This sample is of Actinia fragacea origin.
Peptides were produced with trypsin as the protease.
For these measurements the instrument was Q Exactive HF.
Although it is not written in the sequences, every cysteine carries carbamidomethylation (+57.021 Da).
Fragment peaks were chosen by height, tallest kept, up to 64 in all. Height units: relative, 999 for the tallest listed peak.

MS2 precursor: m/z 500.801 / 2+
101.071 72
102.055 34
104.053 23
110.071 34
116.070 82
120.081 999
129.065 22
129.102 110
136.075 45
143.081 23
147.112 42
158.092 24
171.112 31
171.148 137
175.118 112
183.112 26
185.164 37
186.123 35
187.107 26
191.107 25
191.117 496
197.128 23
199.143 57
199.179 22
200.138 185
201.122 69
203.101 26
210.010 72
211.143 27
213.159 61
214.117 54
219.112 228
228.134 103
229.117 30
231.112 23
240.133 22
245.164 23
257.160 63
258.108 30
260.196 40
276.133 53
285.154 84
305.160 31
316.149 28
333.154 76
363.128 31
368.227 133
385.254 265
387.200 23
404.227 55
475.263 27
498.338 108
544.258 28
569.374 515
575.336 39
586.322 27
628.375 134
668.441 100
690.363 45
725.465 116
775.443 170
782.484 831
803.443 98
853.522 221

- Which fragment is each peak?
    175.118 y1 +R
  385.254 y3 +PL
  498.338 y4 +I
  569.374 y5 +A
  668.441 y6 +V
  725.465 y7 +G
  782.484 y8 +G
  853.522 y9 +A
  219.112 b2 +FA
  276.133 b3 +G
  333.154 b4 +G
  158.092 y1-NH3
  368.227 y3-NH3
  191.117 a2
  305.160 a4
  101.071 internal AG-CO
  129.065 internal AG
  171.112 internal VA
  211.143 internal IP
  214.117 internal GGV
  228.134 internal GVA
  285.154 internal AGGV
  120.081 F immonium

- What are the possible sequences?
  1. FAGGVAIPLR, 99%

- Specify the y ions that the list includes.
  y1, y3, y4, y5, y6, y7, y8 and y9.

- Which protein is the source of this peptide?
  S-adenosylmethionine synthase (LOC116303936, A0A6P8IT70, Actinia tenebrosa), residues 183 to 192.